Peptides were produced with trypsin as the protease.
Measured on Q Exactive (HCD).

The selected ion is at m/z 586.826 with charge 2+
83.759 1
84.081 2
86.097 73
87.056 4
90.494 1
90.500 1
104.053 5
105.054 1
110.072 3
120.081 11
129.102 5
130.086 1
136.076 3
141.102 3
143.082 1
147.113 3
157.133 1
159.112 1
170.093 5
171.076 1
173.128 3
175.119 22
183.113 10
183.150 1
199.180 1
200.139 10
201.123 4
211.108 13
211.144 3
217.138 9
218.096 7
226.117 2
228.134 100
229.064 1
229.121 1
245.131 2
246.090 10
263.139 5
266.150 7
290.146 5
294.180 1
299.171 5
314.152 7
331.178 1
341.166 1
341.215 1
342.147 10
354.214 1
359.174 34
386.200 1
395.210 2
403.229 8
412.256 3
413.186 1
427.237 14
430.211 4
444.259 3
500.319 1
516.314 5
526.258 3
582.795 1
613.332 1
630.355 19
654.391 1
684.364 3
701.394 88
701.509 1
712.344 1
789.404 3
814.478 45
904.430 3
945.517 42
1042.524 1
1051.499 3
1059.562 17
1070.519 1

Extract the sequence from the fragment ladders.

At charge 2+, a precursor m/z of 586.826 gives a neutral mass of 1171.637 Da.

Starting from water plus a proton (19.018), the y series reads from the C-terminus:
y1 175.119: +156.101 = R
y2 290.146: +115.027 = D
y3 403.229: +113.083 = L/I
y4 516.314: +113.085 = L/I
y5 630.355: +114.041 = N
y6 701.394: +71.039 = A
y7 814.478: +113.084 = L/I
y8 945.517: +131.039 = M
y9 1059.562: +114.045 = N
Remaining mass between the last y ion and MH+: 113.08 = L/I

Beginning at a proton (1.007), read the b ions from the N-terminus:
b2 228.134: +227.127 = a gap that may be A + R, or L/I + N, or Q + V (this step gives no order)
b3 359.174: +131.040 = M

The spectrum matches INMIANLLDR, whose calculated mass is 1171.638 Da. The ladders do not distinguish L from I.

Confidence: 0.99
Fragment assignments: {"228.134": "b2", "701.394": "y6", "86.097": "imm. L/I", "814.478": "y7", "945.517": "y8", "359.174": "b3", "175.119": "y1", "630.355": "y5", "1059.562": "y9", "211.108": "b2-NH3", "246.090": "internal-NM", "342.147": "b3-NH3", "200.139": "a2", "217.138": "internal-MI-CO", "403.229": "y3", "218.096": "internal-NM-CO", "516.314": "y4", "104.053": "imm. M", "299.171": "internal-IAN", "290.146": "y2", "430.211": "internal-NMIA", "87.056": "imm. N", "684.364": "y6-NH3", "412.256": "internal-IANL", "245.131": "internal-MI", "613.332": "y5-NH3", "331.178": "a3", "341.166": "b3-H2O", "341.215": "internal-NLL", "386.200": "y3-NH3"}